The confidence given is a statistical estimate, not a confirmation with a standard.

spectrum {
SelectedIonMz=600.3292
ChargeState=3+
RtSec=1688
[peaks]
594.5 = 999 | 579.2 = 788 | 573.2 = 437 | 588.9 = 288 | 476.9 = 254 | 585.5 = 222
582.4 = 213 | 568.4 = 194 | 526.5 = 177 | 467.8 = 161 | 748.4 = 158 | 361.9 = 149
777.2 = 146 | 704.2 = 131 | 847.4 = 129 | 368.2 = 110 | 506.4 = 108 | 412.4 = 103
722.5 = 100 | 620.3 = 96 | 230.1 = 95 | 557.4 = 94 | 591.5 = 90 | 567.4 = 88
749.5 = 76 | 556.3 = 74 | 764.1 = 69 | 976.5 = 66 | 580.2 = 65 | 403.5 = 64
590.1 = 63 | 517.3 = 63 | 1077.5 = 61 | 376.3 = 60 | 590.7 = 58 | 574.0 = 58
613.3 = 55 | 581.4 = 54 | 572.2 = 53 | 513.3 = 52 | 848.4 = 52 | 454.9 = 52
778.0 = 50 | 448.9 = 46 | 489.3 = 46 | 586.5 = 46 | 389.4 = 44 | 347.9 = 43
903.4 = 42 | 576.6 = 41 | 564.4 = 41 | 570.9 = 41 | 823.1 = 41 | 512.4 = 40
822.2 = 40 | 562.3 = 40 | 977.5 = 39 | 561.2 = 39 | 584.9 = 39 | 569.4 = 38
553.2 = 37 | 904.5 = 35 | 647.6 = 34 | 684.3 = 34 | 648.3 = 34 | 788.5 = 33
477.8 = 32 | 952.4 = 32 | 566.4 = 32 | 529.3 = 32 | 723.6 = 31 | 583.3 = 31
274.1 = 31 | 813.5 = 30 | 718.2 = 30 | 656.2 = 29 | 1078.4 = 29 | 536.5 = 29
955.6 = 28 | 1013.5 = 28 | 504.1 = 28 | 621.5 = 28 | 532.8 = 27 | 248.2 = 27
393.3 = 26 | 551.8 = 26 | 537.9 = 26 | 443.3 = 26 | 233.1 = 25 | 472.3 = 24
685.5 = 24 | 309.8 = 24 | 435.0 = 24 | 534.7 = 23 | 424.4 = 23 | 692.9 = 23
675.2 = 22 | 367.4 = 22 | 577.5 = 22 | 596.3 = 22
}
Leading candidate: (tmt)-ELLHTEVQNLM(ox)AR
How sure: 99%
Modifications: a TMT 6/10/11-plex tag on the N-terminus and oxidation on M11
Monoisotopic mass: 1797.9610 Da
Bond coverage: 9 of 12
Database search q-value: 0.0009
Species: Homo sapiens
Order not shown by the fragments: E1-L2, M11-R13
Identified fragments: 361.9 [b4^2], 393.3 [y3], 412.4 [b5^2], 467.8 [b6-H2O^2], 472.3 [b2], 476.9 [b6^2], 506.4 [y4], 526.5 [b7^2], 557.4 [a3], 567.4 [b3-H2O], 585.5 [b3], 586.5 [b3 isotope], 594.5 [precursor-H2O^3], 620.3 [y5], 621.5 [y5 isotope], 704.2 [b10^2], 722.5 [b4], 723.6 [b4 isotope], 748.4 [y6], 749.5 [y6 isotope], 847.4 [y7], 848.4 [y7 isotope], 976.5 [y8], 977.5 [y8 isotope], 1077.5 [y9], 1078.4 [y9 isotope]

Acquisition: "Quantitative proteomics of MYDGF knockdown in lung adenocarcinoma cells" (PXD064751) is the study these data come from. This one is from Homo sapiens. For digestion, trypsin was used. Instrument and fragmentation method: Orbitrap Fusion Lumos, CID. Low-resolution MS/MS; allow 0.5 m/z on fragment masses.